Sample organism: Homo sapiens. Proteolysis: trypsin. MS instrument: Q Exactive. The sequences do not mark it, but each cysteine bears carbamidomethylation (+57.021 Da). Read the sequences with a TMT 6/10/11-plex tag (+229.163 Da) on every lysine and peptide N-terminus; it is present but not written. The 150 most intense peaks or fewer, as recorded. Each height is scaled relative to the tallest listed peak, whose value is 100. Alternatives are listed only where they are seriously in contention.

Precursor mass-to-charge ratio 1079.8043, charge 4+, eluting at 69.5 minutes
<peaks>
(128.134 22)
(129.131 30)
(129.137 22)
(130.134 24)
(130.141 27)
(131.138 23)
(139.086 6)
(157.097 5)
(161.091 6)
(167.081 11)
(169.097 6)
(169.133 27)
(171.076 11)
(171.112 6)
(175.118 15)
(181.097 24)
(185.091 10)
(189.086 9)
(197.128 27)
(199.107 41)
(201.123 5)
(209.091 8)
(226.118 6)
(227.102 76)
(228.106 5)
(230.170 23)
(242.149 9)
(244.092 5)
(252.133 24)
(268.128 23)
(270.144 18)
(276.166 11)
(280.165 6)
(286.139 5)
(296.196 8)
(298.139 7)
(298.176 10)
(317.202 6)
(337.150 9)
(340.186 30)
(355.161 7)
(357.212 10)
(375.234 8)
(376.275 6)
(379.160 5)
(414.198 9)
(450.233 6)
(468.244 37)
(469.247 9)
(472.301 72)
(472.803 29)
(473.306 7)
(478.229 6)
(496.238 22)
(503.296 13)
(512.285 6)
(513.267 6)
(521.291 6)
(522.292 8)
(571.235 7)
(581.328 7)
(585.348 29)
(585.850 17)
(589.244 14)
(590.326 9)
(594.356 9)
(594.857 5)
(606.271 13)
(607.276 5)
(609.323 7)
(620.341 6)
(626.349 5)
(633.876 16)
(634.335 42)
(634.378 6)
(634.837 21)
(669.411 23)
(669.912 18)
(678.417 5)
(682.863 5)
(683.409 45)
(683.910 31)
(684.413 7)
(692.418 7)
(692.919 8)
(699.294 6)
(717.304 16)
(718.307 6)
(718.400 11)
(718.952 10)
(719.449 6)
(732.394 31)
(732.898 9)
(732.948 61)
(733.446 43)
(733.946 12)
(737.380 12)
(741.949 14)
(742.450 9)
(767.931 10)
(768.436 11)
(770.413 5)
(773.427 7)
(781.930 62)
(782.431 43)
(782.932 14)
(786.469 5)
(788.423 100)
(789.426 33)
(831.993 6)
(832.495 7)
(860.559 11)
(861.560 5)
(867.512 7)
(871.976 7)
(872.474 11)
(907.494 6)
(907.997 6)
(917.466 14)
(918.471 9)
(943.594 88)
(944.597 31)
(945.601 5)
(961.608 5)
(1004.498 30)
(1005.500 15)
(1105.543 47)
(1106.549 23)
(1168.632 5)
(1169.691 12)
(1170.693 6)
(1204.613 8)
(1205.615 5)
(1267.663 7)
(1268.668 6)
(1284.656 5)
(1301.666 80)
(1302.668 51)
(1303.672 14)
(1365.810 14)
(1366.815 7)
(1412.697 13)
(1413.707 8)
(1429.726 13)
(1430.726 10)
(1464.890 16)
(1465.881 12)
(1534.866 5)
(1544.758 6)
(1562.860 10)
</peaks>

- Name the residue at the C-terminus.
  Arginine, written R.

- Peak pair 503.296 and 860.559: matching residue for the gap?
  The gap amounts to 357.263; the matching residue is lysine (K) with a TMT 6/10/11-plex tag at residue mass 357.258.

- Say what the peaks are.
  175.118 y1 +R; 276.166 y2 +T; 375.234 y3 +V; 590.326 y5 +SQ; 788.423 y7 +PT; 917.466 y8 +E; 1004.498 y9 +S; 1105.543 y10 +T; 1204.613 y11 +V; 1301.666 y12 +P; 1429.726 y13 +Q; 1544.758 y14 +D; 317.202 b1 +S; 503.296 b3 +SV; 860.559 b4 +K; 521.291 b5^2 +T[Phospho]; 1267.663 b7 +PE; 634.335 b7^2; 682.863 b8^2 +P; 732.394 b9^2 +V; 1562.860 b10 +V; 781.930 b10^2; 770.413 y7-H2O; 450.233 y8-H2O^2; 1412.697 y13-NH3; 943.594 b5-H3PO4; 472.301 b5-H3PO4^2; 512.285 b5-H2O^2; 1169.691 b7-H3PO4; 585.348 b7-H3PO4^2; 633.876 b8-H3PO4^2; 1365.810 b9-H3PO4; 683.409 b9-H3PO4^2; 1464.890 b10-H3PO4; 732.948 b10-H3PO4^2; 831.993 b12-H3PO4^2; 871.976 b12-H2O^2; 872.474 b12-NH3^2; 867.512 b13-H3PO4^2; 907.494 b13-H2O^2; 1534.866 a10; 157.097 internal PS-CO; 161.091 internal ST-CO; 167.081 internal PS-H2O; 169.097 internal AP; 169.133 internal PV-CO; 171.076 internal ST-H2O; 171.112 internal PT-CO; 181.097 internal PT-H2O; 185.091 internal PS; 189.086 internal ST; 197.128 internal PV; 199.107 internal PT; 201.123 internal VT; 209.091 internal PE-H2O; 226.118 internal QP; 227.102 internal PE; 242.149 internal LQ; 244.092 internal DQ; 252.133 internal PTA-H2O; 268.128 internal PST-H2O; 270.144 internal PTA; 280.165 internal VPT-H2O; 286.139 internal PST; 296.196 internal PVV; 298.139 internal APE; 298.176 internal VPT; 340.186 internal PEL; 414.198 internal QPST; 468.244 internal PELQ; 496.238 internal PTAPE; 513.267 internal PTSQV; 522.292 internal PEPVV; 589.244 internal PSTSTD; 609.323 internal PTAPEL; 230.170 cleaved tag; 128.134 tag reporter; 129.131 tag reporter; 129.137 tag reporter; 130.134 tag reporter; 130.141 tag reporter; 131.138 tag reporter; 228.106 internal PE M+1; 469.247 internal PELQ M+1; 472.803 b5-H3PO4^2 M+1; 473.306 b5-H3PO4^2 M+2; 585.850 b7-H3PO4^2 M+1; 634.378 b8-H3PO4^2 M+1; 634.837 b7^2 M+1; 683.910 b9-H3PO4^2 M+1; 684.413 b9-H3PO4^2 M+2; 732.898 b9^2 M+1; 733.446 b10-H3PO4^2 M+1; 733.946 b10-H3PO4^2 M+2; 782.431 b10^2 M+1; 782.932 b10^2 M+2; 789.426 y7 M+1; 832.495 b12-H3PO4^2 M+1; 861.560 b4 M+1; 907.997 b13-H2O^2 M+1; 918.471 y8 M+1; 944.597 b5-H3PO4 M+1; 945.601 b5-H3PO4 M+2; 1005.500 y9 M+1; 1106.549 y10 M+1; 1170.693 b7-H3PO4 M+1; 1205.615 y11 M+1; 1268.668 b7 M+1; 1302.668 y12 M+1; 1303.672 y12 M+2; 1366.815 b9-H3PO4 M+1; 1413.707 y13-NH3 M+1; 1430.726 y13 M+1

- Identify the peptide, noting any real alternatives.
  1. SSVKT[Phospho]PEPVVPTAPELQPSTSTDQPVTSEPTSQVTR (good, 95%)

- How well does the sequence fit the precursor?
  A theoretical m/z of 1079.8042 puts the error at +0.1 ppm.

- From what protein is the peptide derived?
  Mediator of DNA damage checkpoint protein 1 (MDC1, Q14676), residues 1153 to 1188.